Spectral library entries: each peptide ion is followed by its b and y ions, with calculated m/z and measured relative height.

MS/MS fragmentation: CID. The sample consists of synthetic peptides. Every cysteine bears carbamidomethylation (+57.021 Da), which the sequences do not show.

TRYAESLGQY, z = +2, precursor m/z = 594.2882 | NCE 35
1) {367.161, 210} [y3]
2) {411.211, 50} [b7++]
3) {421.219, 50} [b3]
4) {480.245, 100} [y4]
5) {492.257, 150} [b4]
6) {567.277, 230} [y5]
7) {621.299, 480} [b5]
8) {696.320, 80} [y6]
9) {708.331, 250} [b6]
10) {767.357, 20} [y7]
11) {821.415, 1000} [b7]
12) {878.437, 190} [b8]
13) {930.420, 110} [y8]
14) {1006.495, 400} [b9]

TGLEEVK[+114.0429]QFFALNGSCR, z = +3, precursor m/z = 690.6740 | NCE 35
1) {272.160, 60} [b3]
2) {297.127, 20} [y5++]
3) {335.150, 60} [y2]
4) {353.669, 50} [y6++]
5) {389.187, 50} [y7++]
6) {401.203, 130} [b4]
7) {422.182, 140} [y3]
8) {436.230, 10} [b7++]
9) {462.721, 80} [y8++]
10) {479.203, 700} [y4]
11) {500.259, 60} [b8++]
12) {530.246, 170} [b5]
13) {536.256, 130} [y9++]
14) {573.793, 130} [b9++]
15) {593.246, 1000} [y5]
16) {600.285, 140} [y10++]
17) {629.314, 630} [b6]
18) {647.327, 300} [b10++]
19) {682.846, 150} [b11++]
20) {706.330, 510} [y6]
21) {721.354, 280} [y11++]
22) {739.388, 240} [b12++]
23) {770.888, 220} [y12++]
24) {777.367, 560} [y7]
25) {796.409, 340} [b13++]
26) {824.920, 40} [b14++]
27) {835.409, 290} [y13++]
28) {868.436, 10} [b15++]
29) {871.452, 160} [b7]
30) {899.931, 170} [y14++]
31) {924.436, 240} [y8]
32) {948.451, 90} [b16++]
33) {956.473, 30} [y15++]
34) {984.983, 30} [y16++]
35) {999.511, 100} [b8]
36) {1071.504, 70} [y9]
37) {1146.579, 80} [b9]
38) {1293.647, 30} [b10]
39) {1364.684, 30} [b11]

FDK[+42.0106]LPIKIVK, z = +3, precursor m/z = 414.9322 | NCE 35
1) {147.113, 20} [y1]
2) {217.108, 110} [b3++]
3) {246.181, 10} [y2]
4) {263.103, 130} [b2]
5) {349.252, 80} [y6++]
6) {359.265, 30} [y3]
7) {405.794, 60} [y7++]
8) {433.208, 50} [b3]
9) {487.360, 40} [y4]
10) {490.847, 640} [y8++]
11) {499.308, 20} [b8++]
12) {546.292, 40} [b4]
13) {548.360, 1000} [y9++]
14) {600.444, 10} [y5]
15) {697.497, 100} [y6]
16) {756.429, 10} [b6]
17) {810.581, 10} [y7]

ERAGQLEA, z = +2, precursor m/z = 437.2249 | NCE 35
1) {219.098, 80} [y2]
2) {286.151, 60} [b2]
3) {328.180, 60} [b6++]
4) {332.182, 50} [y3]
5) {357.188, 20} [b3]
6) {392.701, 1000} [b7++]
7) {414.210, 30} [b4]
8) {542.268, 70} [b5]
9) {588.299, 80} [y6]
10) {655.352, 190} [b6]
11) {784.395, 70} [b7]

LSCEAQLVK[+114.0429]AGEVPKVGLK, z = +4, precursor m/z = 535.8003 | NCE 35
1) {201.123, 50} [b2]
2) {290.520, 20} [y8+++]
3) {321.221, 20} [y6++]
4) {361.154, 20} [b3]
5) {370.755, 80} [y7++]
6) {413.919, 60} [y11+++]
7) {416.287, 10} [y4]
8) {435.276, 10} [y8++]
9) {446.942, 110} [y12+++]
10) {463.787, 80} [y9++]
11) {484.636, 120} [y13+++]
12) {490.197, 40} [b4]
13) {499.306, 160} [y10++]
14) {527.323, 120} [y14+++]
15) {551.002, 70} [y15+++]
16) {561.234, 30} [b5]
17) {594.016, 80} [y16+++]
18) {608.661, 10} [b16+++]
19) {620.375, 270} [y11++]
20) {627.668, 10} [b17+++]
21) {636.324, 30} [b11++]
22) {641.434, 240} [y6]
23) {647.359, 1000} [y17+++]
24) {665.363, 70} [b18+++]
25) {669.909, 120} [y12++]
26) {676.370, 400} [y18+++]
27) {689.292, 100} [b6]
28) {700.846, 30} [b12++]
29) {726.451, 70} [y13++]
30) {740.503, 20} [y7]
31) {790.480, 30} [y14++]
32) {802.376, 50} [b7]
33) {825.999, 80} [y15++]
34) {890.520, 30} [y16++]
35) {901.445, 20} [b8]
36) {926.567, 10} [y9]

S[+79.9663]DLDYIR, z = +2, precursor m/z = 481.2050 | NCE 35
1) {175.119, 450} [y1]
2) {283.033, 80} [b2]
3) {288.203, 550} [y2]
4) {340.192, 50} [y5++]
5) {396.117, 570} [b3]
6) {397.706, 30} [y6++]
7) {451.266, 1000} [y3]
8) {511.144, 220} [b4]
9) {566.293, 860} [y4]
10) {674.207, 120} [b5]
11) {679.377, 200} [y5]
12) {787.291, 110} [b6]

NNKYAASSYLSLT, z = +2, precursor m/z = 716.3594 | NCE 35
1) {229.093, 45} [b2]
2) {233.150, 45} [y2]
3) {320.182, 91} [y3]
4) {357.188, 91} [b3]
5) {375.182, 61} [b7++]
6) {433.266, 91} [y4]
7) {500.230, 45} [b9++]
8) {520.251, 136} [b4]
9) {556.772, 61} [b10++]
10) {591.289, 1000} [b5]
11) {596.329, 167} [y5]
12) {600.288, 364} [b11++]
13) {602.316, 136} [y11++]
14) {656.830, 985} [b12++]
15) {659.338, 91} [y12++]
16) {662.326, 439} [b6]
17) {683.361, 182} [y6]
18) {749.358, 303} [b7]
19) {770.393, 212} [y7]
20) {836.390, 182} [b8]
21) {841.430, 212} [y8]
22) {912.467, 106} [y9]
23) {999.453, 242} [b9]
24) {1075.531, 106} [y10]
25) {1112.537, 439} [b10]
26) {1199.569, 197} [b11]
27) {1203.626, 45} [y11]

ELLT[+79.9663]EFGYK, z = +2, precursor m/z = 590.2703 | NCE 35
1) {243.134, 400} [b2]
2) {257.637, 20} [y4++]
3) {310.176, 260} [y2]
4) {322.158, 40} [y5++]
5) {356.218, 80} [b3]
6) {367.198, 660} [y3]
7) {412.665, 60} [y6++]
8) {469.207, 940} [y7++]
9) {514.266, 1000} [y4]
10) {525.749, 90} [y8++]
11) {537.232, 330} [b4]
12) {643.309, 410} [y5]
13) {666.275, 70} [b5]
14) {813.343, 50} [b6]
15) {824.323, 890} [y6]
16) {870.365, 20} [b7]
17) {937.407, 510} [y7]
18) {1033.428, 70} [b8]
19) {1050.491, 20} [y8]

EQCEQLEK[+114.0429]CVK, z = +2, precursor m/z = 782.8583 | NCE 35
1) {246.181, 40} [y2]
2) {258.108, 60} [b2]
3) {389.200, 50} [y5++]
4) {406.212, 650} [y3]
5) {418.139, 210} [b3]
6) {509.771, 10} [y7++]
7) {547.182, 50} [b4]
8) {574.292, 30} [y8++]
9) {648.350, 1000} [y4]
10) {654.308, 880} [y9++]
11) {660.271, 60} [b9++]
12) {675.240, 40} [b5]
13) {709.806, 170} [b10++]
14) {718.337, 120} [y10++]
15) {777.392, 130} [y5]
16) {788.324, 40} [b6]
17) {890.476, 700} [y6]
18) {917.367, 170} [b7]
19) {1018.535, 410} [y7]
20) {1147.578, 290} [y8]
21) {1159.505, 180} [b8]
22) {1307.608, 300} [y9]
23) {1319.536, 30} [b9]
24) {1418.604, 230} [b10]

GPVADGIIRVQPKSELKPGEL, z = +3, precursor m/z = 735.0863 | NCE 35
1) {254.150, 30} [b3]
2) {325.187, 30} [b4]
3) {415.219, 180} [y4]
4) {440.214, 130} [b5]
5) {497.235, 30} [b6]
6) {500.787, 20} [y9++]
7) {543.314, 40} [y5]
8) {549.314, 110} [y10++]
9) {553.819, 40} [b11++]
10) {602.346, 20} [b12++]
11) {610.320, 30} [b7]
12) {613.343, 30} [y11++]
13) {656.398, 70} [y6]
14) {662.877, 20} [y12++]
15) {666.393, 20} [b13++]
16) {709.909, 50} [b14++]
17) {723.404, 60} [b8]
18) {740.928, 20} [y13++]
19) {774.431, 80} [b15++]
20) {785.440, 30} [y7]
21) {797.470, 200} [y14++]
22) {830.973, 40} [b16++]
23) {854.012, 90} [y15++]
24) {872.472, 150} [y8]
25) {879.505, 40} [b9]
26) {882.523, 1000} [y16++]
27) {895.020, 300} [b17++]
28) {940.036, 510} [y17++]
29) {943.547, 20} [b18++]
30) {972.057, 20} [b19++]
31) {975.555, 760} [y18++]
32) {978.573, 50} [b10]
33) {1000.567, 30} [y9]
34) {1025.089, 230} [y19++]
35) {1097.620, 150} [y10]
36) {1106.632, 180} [b11]

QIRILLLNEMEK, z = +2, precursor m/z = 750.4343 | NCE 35
1) {276.155, 204} [y2]
2) {382.186, 20} [y6++]
3) {398.251, 122} [b3]
4) {407.196, 367} [y3]
5) {425.797, 61} [b7++]
6) {482.819, 102} [b8++]
7) {495.270, 41} [y8++]
8) {511.335, 122} [b4]
9) {536.238, 204} [y4]
10) {547.340, 367} [b9++]
11) {551.812, 122} [y9++]
12) {612.860, 102} [b10++]
13) {624.419, 286} [b5]
14) {629.863, 184} [y10++]
15) {650.281, 490} [y5]
16) {677.382, 510} [b11++]
17) {686.405, 490} [y11++]
18) {737.503, 694} [b6]
19) {763.365, 408} [y6]
20) {850.587, 837} [b7]
21) {876.450, 388} [y7]
22) {964.630, 449} [b8]
23) {989.534, 245} [y8]
24) {1093.673, 1000} [b9]
25) {1102.618, 143} [y9]
26) {1224.713, 714} [b10]
27) {1258.719, 82} [y10]
28) {1353.756, 857} [b11]
29) {1371.803, 163} [y11]